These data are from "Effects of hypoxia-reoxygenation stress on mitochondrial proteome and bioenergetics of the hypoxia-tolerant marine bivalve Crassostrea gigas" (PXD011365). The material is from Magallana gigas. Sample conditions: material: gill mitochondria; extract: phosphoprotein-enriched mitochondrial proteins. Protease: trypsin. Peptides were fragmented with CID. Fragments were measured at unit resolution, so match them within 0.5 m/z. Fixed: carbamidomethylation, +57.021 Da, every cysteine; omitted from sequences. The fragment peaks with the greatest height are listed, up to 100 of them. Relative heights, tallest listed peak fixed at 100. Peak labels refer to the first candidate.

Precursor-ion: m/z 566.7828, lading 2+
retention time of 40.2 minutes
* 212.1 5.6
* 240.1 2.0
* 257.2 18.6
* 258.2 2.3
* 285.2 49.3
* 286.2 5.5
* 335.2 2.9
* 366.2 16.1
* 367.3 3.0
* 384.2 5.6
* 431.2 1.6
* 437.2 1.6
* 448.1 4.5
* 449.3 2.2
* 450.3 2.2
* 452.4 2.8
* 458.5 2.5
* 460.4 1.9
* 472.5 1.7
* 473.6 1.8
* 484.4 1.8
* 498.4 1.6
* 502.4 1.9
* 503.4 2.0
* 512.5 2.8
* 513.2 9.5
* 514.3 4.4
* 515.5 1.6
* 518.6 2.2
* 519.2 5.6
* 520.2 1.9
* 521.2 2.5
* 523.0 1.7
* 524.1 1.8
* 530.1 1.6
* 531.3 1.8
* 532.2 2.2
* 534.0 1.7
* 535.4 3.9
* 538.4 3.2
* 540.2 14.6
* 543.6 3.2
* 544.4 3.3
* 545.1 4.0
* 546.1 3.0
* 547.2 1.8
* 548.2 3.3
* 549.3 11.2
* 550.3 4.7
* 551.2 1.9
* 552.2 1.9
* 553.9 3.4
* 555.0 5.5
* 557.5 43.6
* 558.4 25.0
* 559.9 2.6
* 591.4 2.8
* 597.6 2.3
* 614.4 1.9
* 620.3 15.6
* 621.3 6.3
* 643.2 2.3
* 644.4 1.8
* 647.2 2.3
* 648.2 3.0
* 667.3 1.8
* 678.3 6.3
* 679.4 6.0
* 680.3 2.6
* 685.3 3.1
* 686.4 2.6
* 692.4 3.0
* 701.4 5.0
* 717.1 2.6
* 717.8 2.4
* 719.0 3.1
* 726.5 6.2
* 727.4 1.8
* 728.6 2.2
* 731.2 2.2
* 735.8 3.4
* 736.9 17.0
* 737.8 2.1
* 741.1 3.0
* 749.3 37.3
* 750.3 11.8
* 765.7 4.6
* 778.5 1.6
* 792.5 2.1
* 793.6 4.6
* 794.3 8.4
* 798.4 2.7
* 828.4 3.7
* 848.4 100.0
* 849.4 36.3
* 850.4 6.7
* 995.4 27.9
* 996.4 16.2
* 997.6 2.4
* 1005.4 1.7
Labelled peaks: a2 or b4(2+) 257.2, b2 285.2, y2 335.2, b3-H2O or y6-H2O(2+) 366.2, b3 384.2, y3 448.1, b4 513.2, b4 13C 514.3, y4 519.2, y4 13C 520.2, prec-H2O(2+) 557.5, y5 620.3, y5 13C 621.3, b6 685.3, y6 749.3, y6 13C 750.3, b7 798.4, y7 848.4, y7 13C 849.4, y8 995.4, y8 13C 996.4
Call: HFVETAICR (0.99)
Modified residues: only the fixed ones | Chemical formula: C49H77N15O14S | Monoisotopic mass: 1131.5495 Da | Precursor error: +1.4 ppm | Share of listed intensity explained: 59% | Backbone bonds with an ion: 7 of 8 | Neutral mass: 1131.551 Da | Stretches of unproven order: C8-R9